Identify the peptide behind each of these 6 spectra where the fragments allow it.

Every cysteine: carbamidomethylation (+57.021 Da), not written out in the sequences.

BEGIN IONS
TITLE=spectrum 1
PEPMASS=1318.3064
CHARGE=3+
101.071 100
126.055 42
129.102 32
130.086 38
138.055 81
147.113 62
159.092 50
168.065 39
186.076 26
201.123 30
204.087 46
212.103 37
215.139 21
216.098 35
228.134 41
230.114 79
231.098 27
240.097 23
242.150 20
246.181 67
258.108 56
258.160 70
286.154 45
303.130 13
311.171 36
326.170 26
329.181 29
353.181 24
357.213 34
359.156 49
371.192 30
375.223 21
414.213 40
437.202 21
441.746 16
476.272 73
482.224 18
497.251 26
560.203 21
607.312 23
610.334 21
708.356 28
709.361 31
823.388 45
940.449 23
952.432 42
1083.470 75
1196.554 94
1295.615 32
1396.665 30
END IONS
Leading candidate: WVQTLSDQVQEELQSSQVTQELTVLMEDTMTEVK
P(correct): 90%
Peaks accounted for:
  101.07 immonium Q
  129.10 y1-H2O
  130.09 y1-NH3
  147.11 y1
  159.09 immonium W
  201.12 LS internal
  212.10 QT-H2O internal
  215.14 TL internal
  216.10 QS internal
  228.13 VQ internal
  230.11 QT internal
  231.10 TE internal
  240.10 QE-H2O internal
  242.15 LQ internal
  246.18 y2
  258.11 QE internal
  258.16 a2
  286.15 b2
  303.13 QSS internal
  311.17 VQT-H2O internal
  329.18 VQT internal
  353.18 ELQ-H2O internal
  357.21 y3-H2O
  359.16 TQE internal
  371.19 ELQ internal
  375.22 y3
  414.21 b3
  476.27 y4
  497.25 b4-H2O
  607.31 y5
  610.33 b5-H2O
  708.36 y6
  823.39 y7
  940.45 b8-H2O
  952.43 y8
  1083.47 y9
  1196.55 y10
  1295.62 y11
  1396.67 y12

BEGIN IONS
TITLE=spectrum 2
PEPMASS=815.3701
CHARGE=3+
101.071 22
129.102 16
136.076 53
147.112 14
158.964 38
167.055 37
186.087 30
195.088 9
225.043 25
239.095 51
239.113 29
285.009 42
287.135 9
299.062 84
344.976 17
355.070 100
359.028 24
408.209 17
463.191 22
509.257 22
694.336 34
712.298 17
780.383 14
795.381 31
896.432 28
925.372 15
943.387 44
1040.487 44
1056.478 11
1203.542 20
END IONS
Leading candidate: THGSGSGQSSGLGQYGSTTGQTSSSK
P(correct): 90%
Peaks accounted for:
  101.07 immonium Q
  129.10 y1-H2O
  136.08 immonium Y
  147.11 y1
  186.09 GQ internal
  195.09 HG internal
  239.11 b2
  287.14 TGQ internal
  408.21 y4
  463.19 b11-H2O²⁺
  509.26 y5
  694.34 y7
  712.30 b8
  795.38 y8
  896.43 y9
  925.37 b11-H2O
  943.39 b11
  1040.49 y11
  1056.48 b12
  1203.54 y12

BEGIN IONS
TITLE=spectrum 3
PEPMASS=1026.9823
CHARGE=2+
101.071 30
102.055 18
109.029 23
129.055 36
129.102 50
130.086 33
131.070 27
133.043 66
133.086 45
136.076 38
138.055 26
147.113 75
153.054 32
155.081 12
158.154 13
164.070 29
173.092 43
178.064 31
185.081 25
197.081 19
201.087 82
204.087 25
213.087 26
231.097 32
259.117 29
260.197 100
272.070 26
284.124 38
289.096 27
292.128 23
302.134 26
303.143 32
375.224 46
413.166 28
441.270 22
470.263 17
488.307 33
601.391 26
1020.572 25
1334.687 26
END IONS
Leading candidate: AETECQNAEYQQLLDIK
P(correct): 99%
Peaks accounted for:
  101.07 immonium Q
  102.06 immonium E
  129.10 y1-H2O
  130.09 y1-NH3
  133.04 immonium C(cam)
  136.08 immonium Y
  147.11 y1
  173.09 a2
  201.09 b2
  213.09 ET-H2O internal
  231.10 ET internal
  260.20 y2
  284.12 b3-H2O
  289.10 CQ internal
  292.13 YQ internal
  302.13 b3
  375.22 y3
  413.17 b4-H2O
  470.26 QLLD internal
  488.31 y4
  601.39 y5
  1020.57 y8
  1334.69 y11

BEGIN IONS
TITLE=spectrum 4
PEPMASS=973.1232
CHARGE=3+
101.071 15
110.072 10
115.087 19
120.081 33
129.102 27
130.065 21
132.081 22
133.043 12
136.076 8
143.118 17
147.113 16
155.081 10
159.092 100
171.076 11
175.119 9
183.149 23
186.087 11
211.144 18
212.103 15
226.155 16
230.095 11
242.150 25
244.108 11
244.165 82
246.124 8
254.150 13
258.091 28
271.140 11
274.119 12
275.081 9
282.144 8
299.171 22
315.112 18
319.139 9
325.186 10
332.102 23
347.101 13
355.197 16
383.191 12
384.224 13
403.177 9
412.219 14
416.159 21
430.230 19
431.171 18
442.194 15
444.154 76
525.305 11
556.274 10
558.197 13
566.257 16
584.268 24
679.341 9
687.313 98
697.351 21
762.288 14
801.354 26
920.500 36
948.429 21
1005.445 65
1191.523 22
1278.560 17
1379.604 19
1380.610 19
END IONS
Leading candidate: GDSGGPLICNGVLQGITSWGFNPCGEPK
P(correct): 90%
Peaks accounted for:
  101.07 immonium Q
  120.08 immonium F
  129.10 y1-H2O
  133.04 immonium C(cam)
  147.11 y1
  155.08 GP internal
  159.09 immonium W
  183.15 PL-CO internal
  186.09 QG internal
  211.14 PL internal
  212.10 NP internal
  226.16 y2-H2O
  230.10 PC-CO internal
  242.15 LQ internal
  244.11 WG internal
  244.17 y2
  246.12 SW-CO internal
  258.09 PC internal
  271.14 NGV internal
  274.12 SW internal
  275.08 CN internal
  299.17 LQG internal
  315.11 PCG internal
  319.14 GFN internal
  325.19 GGPL internal
  332.10 CNG internal
  347.10 CGE internal
  355.20 y3-H2O
  384.22 NGVL internal
  412.22 y4-H2O
  430.23 y4
  431.17 CNGV internal
  444.15 PCGE internal
  556.27 a7
  566.26 b7-H2O
  584.27 b7
  679.34 b8-H2O
  687.31 y6
  697.35 b8
  801.35 y7
  948.43 y8
  1005.45 y9
  1191.52 y10
  1278.56 y11
  1379.60 y12
  1380.61 y12 iso1

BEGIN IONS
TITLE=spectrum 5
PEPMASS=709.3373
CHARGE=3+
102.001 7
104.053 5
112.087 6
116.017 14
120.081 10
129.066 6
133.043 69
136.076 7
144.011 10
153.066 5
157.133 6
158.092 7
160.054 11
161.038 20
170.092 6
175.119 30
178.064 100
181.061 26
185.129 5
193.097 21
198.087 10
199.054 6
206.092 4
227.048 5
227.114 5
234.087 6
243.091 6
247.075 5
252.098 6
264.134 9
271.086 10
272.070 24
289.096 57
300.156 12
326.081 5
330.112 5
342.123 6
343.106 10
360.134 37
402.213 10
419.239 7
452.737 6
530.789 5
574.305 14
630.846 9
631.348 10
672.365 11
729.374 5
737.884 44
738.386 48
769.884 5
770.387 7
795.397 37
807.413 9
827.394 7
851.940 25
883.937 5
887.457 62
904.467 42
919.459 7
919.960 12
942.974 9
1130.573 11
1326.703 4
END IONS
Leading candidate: CQALDM(+15.99)MISRPPGFSPFR
P(correct): 65%
Next best: CQALDMM(+15.99)ISRPPGFSPFR (35%)
Peaks accounted for (first sequence):
  104.05 immonium M
  112.09 immonium R-NH3
  120.08 immonium F
  133.04 a1
  157.13 AL-CO internal
  158.09 y1-NH3
  175.12 y1
  185.13 AL internal
  271.09 b2-H2O
  272.07 b2-NH3
  289.10 b2
  300.16 ALD internal
  342.12 b3-H2O
  343.11 b3-NH3
  360.13 b3
  402.21 y3-NH3
  419.24 y3
  452.74 y8²⁺
  530.79 y9²⁺
  574.31 y10²⁺
  630.85 y11²⁺
  631.35 y11²⁺ iso1
  737.88 y13-CH4SO²⁺
  738.39 y13-CH4SO²⁺ iso1
  769.88 y13²⁺
  770.39 y13²⁺ iso1
  795.40 y14-CH4SO²⁺
  807.41 y7
  827.39 y14²⁺
  851.94 y15-CH4SO²⁺
  883.94 y15²⁺
  887.46 y16-CH4SO²⁺
  904.47 y8
  919.46 y16²⁺
  919.96 y16²⁺ iso1
  1130.57 y10-NH3

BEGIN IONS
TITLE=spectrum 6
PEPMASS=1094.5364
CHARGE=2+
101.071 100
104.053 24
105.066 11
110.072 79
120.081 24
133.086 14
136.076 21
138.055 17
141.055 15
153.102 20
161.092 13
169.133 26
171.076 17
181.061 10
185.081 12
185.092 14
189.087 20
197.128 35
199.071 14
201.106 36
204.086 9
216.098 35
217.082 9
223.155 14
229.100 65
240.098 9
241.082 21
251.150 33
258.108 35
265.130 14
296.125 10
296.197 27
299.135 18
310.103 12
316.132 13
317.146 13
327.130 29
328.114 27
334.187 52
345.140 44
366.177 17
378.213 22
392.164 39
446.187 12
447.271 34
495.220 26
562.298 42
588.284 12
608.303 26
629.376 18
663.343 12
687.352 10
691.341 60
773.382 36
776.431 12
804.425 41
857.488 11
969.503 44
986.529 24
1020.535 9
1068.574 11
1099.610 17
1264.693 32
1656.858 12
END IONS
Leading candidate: TSQESPMYPVVPVHLDEIF
P(correct): 90%
Peaks accounted for:
  101.07 immonium Q
  104.05 immonium M
  110.07 immonium H
  120.08 immonium F
  136.08 immonium Y
  161.09 a2
  171.08 b2-H2O
  189.09 b2
  296.20 PVV internal
  299.14 b3-H2O
  316.13 SPM internal
  317.15 b3
  327.13 SQE-H2O internal
  334.19 PVH internal
  345.14 SQE internal
  366.18 HLD internal
  392.16 PMY internal
  446.19 b4
  447.27 PVHL internal
  495.22 HLDE internal
  562.30 PVHLD internal
  588.28 PMYPV internal
  629.38 PVVPVH internal
  687.35 PMYPVV internal
  691.34 PVHLDE internal
  773.38 y6
  969.50 y8
  1068.57 y9
  1264.69 y11

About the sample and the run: Material from Rattus norvegicus was analysed. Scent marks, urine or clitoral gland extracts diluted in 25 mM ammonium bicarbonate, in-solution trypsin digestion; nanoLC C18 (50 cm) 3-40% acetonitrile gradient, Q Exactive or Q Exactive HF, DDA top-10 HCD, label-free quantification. Digested with trypsin.